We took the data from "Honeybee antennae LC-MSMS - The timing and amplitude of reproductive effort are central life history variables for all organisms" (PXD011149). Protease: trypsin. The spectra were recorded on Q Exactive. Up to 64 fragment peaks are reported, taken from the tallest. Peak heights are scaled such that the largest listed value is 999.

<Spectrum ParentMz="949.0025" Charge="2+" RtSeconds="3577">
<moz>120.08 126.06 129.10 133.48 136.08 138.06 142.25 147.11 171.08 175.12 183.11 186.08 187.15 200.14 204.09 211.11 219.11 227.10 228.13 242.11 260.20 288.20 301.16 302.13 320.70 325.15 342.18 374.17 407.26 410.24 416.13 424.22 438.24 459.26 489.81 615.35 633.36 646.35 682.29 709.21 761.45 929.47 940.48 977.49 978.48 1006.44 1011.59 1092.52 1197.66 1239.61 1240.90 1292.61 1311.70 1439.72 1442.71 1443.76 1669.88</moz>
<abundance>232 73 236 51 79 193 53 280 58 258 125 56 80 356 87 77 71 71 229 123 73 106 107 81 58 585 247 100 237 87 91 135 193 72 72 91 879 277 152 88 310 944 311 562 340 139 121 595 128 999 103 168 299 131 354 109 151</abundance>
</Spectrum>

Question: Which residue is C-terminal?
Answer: K (lysine).

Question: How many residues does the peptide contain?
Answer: A total of 16 residues.

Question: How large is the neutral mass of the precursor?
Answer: The m/z less the proton mass (1.00728), all multiplied by 2, is 1895.990 Da.

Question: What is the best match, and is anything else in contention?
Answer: QVNLMNGEHLKPEFLK
Assignment confidence: confident

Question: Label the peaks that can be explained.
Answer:
147.11	y(1)
260.20	y(2)
407.26	y(3)
633.36	y(5)
761.45	y(6)
1011.59	y(8)
1197.66	y(10)
1311.70	y(11)
1669.88	y(14)
228.13	b(2)
342.18	b(3)
129.10	y(1)-H2O
615.35	y(5)-H2O
211.11	b(2)-NH3
325.15	b(3)-NH3
438.24	b(4)-NH3
1006.44	b(9)-NH3
200.14	a(2)
940.48	precursor-NH3^2
227.10	int PE
374.17	int PEF
120.08	imm. F
Probably co-isolated: TIPGSTVFYPADAVATER (2+, m/z 947.98): y(1) 175.12, y(6) 646.35, y(9) 929.47, y(10) 1092.52, y(13) 1439.72